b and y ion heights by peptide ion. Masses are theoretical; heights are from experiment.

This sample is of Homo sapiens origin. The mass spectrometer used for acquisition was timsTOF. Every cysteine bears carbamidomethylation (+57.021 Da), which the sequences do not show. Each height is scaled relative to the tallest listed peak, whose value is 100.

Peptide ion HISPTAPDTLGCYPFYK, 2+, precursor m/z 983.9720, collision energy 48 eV
251.150 [40%] [b2] 310.176 [52%] [y2] 338.182 [100%] [b3] 435.235 [50%] [b4] 554.297 [70%] [y4] 607.320 [51%] [b6] 717.361 [43%] [y5] 819.400 [7%] [b8]
920.447 [24%] [b9] 934.413 [26%] [y7] 1033.531 [17%] [b10] 1047.497 [21%] [y8] 1360.624 [38%] [y11] 1431.661 [7%] [y12]

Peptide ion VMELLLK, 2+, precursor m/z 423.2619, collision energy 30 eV
260.197 [29%] [y2] 360.159 [100%] [b3] 373.281 [30%] [y3] 473.243 [97%] [b4] 486.365 [26%] [y4] 586.327 [35%] [b5]

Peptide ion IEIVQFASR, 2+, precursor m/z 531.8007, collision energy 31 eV
243.134 [96%] [b2] 262.151 [53%] [y2] 333.188 [100%] [y3] 356.218 [93%] [b3] 480.257 [47%] [y4] 583.345 [52%] [b5] 608.315 [38%] [y5] 707.383 [32%] [y6]
730.413 [15%] [b6] 820.468 [75%] [y7] 949.510 [88%] [y8]